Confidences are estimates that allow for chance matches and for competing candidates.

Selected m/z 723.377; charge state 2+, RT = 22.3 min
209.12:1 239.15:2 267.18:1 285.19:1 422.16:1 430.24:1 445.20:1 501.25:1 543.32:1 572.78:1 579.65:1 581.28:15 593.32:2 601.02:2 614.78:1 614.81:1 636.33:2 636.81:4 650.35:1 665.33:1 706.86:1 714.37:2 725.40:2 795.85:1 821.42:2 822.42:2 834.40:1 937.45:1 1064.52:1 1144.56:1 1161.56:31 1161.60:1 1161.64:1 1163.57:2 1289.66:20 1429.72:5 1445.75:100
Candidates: {"GVKPAGDNGSFLQR": "probable"}
Modifications: none; Formula: C62H100N20O20; Cleavages seen: 6 of 13; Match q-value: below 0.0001
Interpreted peaks:
209.12 1 none
239.15 2 none
267.18 1 b3-H2O
285.19 1 b3
422.16 1 none
430.24 1 none
445.20 1 none
501.25 1 none
543.32 1 none
572.78 1 y11-NH3^2
579.65 1 none
581.28 15 y11^2
593.32 2 none
601.02 2 none
614.78 1 none
614.81 1 none
636.33 2 b13^2
636.81 4 y12-NH3^2
650.35 1 y5
665.33 1 none
706.86 1 none
714.37 2 precursor-H2O^2
725.40 2 none
795.85 1 none
821.42 2 y7
822.42 2 none
834.40 1 none
937.45 1 none
1064.52 1 y10
1144.56 1 y11-NH3
1161.56 31 y11
1161.60 1 none
1161.64 1 none
1163.57 2 none
1289.66 20 y12
1429.72 5 none
1445.75 100 precursor

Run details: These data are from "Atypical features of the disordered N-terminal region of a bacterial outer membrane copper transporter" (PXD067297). The biological source of the sample is Caulobacter vibrioides NA1000. Sample details: strain: NA1000; medium: PYE. Protein digestion was performed with trypsin. Data acquired on timsTOF Pro.